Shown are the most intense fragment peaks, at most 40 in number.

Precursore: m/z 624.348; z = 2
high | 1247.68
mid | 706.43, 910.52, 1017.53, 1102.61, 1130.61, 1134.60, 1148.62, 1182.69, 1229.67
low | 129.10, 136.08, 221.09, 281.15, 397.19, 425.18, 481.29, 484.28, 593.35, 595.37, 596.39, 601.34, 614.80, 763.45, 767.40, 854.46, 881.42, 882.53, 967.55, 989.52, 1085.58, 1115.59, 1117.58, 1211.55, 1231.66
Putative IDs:
#1 IPRNPKGFGYV [firm]
Molecular formula: C59H90N16O14
Intensity explained: 71%
Protein match: TNF receptor-associated factor 6 (TRAF6, Q9Y4K3)
Protein positions: 464-474
Measured neutral mass: 1246.681 Da
Ion assignments:
136.08,imm Y
281.15,y2
425.18,int GFGY
481.29,b4
484.28,b9++
593.35,int PRNPK
706.43,b6
763.45,b7
767.40,y7
882.53,a8
910.52,b8
967.55,b9
1102.61,a10
1117.58,y10-NH3
1130.61,b10
1134.60,y10
1247.68,precursor

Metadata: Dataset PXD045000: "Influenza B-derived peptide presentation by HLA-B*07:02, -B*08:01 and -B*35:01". Sample from Homo sapiens. The sample: strain: C1R.B*07:02; material: B-lymphoblastoid cells; genotype: transfected with HLA-B*07:02; treatment: uninfected; extract: HLA class I peptides immunopurified with W6/32 antibody; fraction: pool 6. Which protease was used? None; the peptides were measured undigested. The instrument in this experiment was Q Exactive.